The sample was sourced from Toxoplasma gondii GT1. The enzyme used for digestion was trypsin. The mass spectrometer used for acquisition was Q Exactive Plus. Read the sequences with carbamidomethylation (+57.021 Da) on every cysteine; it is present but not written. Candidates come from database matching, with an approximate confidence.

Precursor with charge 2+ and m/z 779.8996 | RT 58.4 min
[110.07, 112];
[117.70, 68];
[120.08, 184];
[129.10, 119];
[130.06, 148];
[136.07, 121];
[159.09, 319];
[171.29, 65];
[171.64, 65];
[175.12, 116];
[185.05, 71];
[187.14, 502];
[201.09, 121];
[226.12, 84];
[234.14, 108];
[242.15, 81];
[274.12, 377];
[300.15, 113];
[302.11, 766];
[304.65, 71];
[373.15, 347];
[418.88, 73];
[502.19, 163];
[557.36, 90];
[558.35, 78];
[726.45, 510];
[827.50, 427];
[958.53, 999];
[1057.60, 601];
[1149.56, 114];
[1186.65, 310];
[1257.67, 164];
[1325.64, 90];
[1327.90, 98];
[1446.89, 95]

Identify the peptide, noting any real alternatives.
DWAEVMTPLEIVR
Confidence in the match: confident

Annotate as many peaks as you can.
imm. W: 159.09
y1: 175.12
AE internal: 201.09
a2: 274.12
AEV internal: 300.15
b2: 302.11
b3: 373.15
b4: 502.19
y6: 726.45
y7: 827.50
y8: 958.53
y9: 1057.60
y10: 1186.65
y11: 1257.67

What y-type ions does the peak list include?
y1, y6, y7, y8, y9, y10 and y11.

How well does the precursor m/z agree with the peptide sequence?
The expected m/z is 779.9003, making the error -0.9 ppm.

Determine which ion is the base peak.
Peak m/z 958.53 -> y8: the last 8 residues (MTPLEIVR), charge 1+.